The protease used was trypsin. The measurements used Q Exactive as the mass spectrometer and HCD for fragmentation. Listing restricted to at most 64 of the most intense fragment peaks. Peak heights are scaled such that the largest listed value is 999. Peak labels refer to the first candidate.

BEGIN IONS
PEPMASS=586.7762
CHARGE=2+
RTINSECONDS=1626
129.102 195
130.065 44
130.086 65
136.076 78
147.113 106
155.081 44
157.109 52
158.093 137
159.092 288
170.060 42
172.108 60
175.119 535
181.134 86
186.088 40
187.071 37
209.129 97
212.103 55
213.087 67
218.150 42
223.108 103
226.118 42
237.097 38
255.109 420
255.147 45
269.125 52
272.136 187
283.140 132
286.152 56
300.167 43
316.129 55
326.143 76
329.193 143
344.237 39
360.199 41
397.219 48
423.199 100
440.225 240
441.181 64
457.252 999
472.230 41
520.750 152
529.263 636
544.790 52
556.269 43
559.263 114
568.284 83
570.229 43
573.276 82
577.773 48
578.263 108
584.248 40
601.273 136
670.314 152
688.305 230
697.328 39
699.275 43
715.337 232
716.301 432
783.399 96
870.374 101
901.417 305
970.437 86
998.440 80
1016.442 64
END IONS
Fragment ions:
* 175.119 = y(1)
* 360.199 = y(3)
* 457.252 = y(4)
* 715.337 = y(6)
* 901.417 = y(7)
* 529.263 = y(8)++
* 272.136 = b(2)
* 716.301 = b(5)
* 870.374 = b(7)
* 998.440 = b(8)
* 157.109 = y(1)-H2O
* 158.093 = y(1)-NH3
* 286.152 = y(2)-NH3
* 440.225 = y(4)-NH3
* 568.284 = y(5)-H2O
* 697.328 = y(6)-H2O
* 520.750 = y(8)-NH3++
* 255.109 = b(2)-NH3
* 570.229 = b(4)-NH3
* 699.275 = b(5)-NH3
* 688.305 = a(5)
* 970.437 = a(8)
* 577.773 = prec-H2O++
* 578.263 = prec-NH3++
* 155.081 = int. PG
* 186.088 = int. GQ
* 283.140 = int. PGQ
* 316.129 = int. WE
* 472.230 = int. RWE
* 601.273 = int. RWEE
* 159.092 = immonium W
Candidate peptides:
* N[Deamidated]RWEEPGQR (very strong, 99%)
Error: +0.7 ppm; Explained intensity: 71%; Bonds covered: 7 of 8; Precursor neutral mass: 1171.538 Da